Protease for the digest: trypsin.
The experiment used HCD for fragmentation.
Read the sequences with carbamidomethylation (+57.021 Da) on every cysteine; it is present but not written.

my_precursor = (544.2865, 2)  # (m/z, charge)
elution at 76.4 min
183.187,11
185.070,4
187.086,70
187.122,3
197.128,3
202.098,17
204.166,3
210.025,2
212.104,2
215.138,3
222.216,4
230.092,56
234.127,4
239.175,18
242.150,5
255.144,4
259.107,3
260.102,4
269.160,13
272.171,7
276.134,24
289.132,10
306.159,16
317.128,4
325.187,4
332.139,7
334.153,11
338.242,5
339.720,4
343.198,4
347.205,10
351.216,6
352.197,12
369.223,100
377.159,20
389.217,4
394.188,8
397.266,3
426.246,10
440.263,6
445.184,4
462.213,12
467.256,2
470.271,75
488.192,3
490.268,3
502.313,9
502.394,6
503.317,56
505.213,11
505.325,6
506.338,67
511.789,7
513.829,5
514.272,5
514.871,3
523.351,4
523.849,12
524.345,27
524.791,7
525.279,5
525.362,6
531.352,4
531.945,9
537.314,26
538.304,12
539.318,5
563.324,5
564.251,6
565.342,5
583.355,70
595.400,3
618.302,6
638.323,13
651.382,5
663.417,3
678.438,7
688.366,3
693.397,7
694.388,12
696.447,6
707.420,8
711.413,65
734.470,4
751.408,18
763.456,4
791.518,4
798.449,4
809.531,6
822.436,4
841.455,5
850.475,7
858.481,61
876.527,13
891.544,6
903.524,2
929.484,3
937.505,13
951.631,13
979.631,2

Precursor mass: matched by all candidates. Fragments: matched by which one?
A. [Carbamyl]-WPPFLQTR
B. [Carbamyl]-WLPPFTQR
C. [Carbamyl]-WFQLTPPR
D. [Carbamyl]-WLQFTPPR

Answer: C, [Carbamyl]-WFQLTPPR. For the b and y ions, the match counts are 2 for A, 2 for B, 10 for C and 6 for D.

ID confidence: 99%
Annotated peaks: int. LT-18 (197.13), a(1) (202.10), int. LT (215.14), b(1) (230.09), int. QL (242.15), y(2)-17 (255.14), y(2) (272.17), int. FQ (276.13), int. QLT-18 (325.19), int. QLT (343.20), y(6)-18^2 (347.21), y(3)-18 (351.22), y(3)-17 (352.20), y(3) (369.22), b(2) (377.16), int. FQL (389.22), y(4) (470.27), b(3)-17 (488.19), int. FQLT (490.27), b(3) (505.21), y(5)-18 (565.34), y(5) (583.36), b(4) (618.30), y(6)-18 (693.40), y(6)-17 (694.39), y(6) (711.41), y(7)-17 (841.46), y(7) (858.48)